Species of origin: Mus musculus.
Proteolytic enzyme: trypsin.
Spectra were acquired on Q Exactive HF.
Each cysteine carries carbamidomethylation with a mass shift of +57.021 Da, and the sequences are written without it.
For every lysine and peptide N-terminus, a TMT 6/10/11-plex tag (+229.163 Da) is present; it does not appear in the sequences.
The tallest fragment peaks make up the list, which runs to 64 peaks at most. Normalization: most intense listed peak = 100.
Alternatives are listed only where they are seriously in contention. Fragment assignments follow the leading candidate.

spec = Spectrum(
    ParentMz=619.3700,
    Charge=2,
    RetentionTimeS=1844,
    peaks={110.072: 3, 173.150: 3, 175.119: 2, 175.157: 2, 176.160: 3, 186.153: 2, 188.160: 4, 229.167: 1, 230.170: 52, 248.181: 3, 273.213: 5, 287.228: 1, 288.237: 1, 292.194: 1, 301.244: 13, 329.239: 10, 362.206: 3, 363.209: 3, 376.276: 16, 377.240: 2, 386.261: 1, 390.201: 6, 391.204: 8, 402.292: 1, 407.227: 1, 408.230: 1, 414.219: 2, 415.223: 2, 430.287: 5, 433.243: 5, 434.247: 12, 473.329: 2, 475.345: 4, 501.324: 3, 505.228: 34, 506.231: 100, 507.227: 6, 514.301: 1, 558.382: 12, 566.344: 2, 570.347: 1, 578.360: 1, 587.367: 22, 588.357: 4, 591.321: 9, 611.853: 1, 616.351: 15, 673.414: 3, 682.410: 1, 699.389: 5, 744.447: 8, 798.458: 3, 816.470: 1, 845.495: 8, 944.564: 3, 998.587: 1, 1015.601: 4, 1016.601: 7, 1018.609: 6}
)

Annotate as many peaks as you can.
y1 376.276; y2 475.345; b1 329.239; b2 430.287; b3 501.324; b4 616.351; y3-CH4SO 558.382; y4-CH4SO 673.414; y5-CH4SO 744.447; y6-CH4SO 845.495; b5-CH4SO 699.389; b6-CH4SO 798.458; a1 301.244; a2 402.292; a3 473.329; a4 588.357; precursor-CH4SO++ 587.367; tag ion 230.170

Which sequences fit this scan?
VTADM[+15.9949]VK
Posterior probability: 0.99

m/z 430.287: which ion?
The annotation at m/z 430.287 is b2, which stands for the first 2 residues (VT), charge 1+.

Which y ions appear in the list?
y1 and y2.

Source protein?
Laminin subunit beta-1 (Lamb1, P02469), residues 1590 to 1596.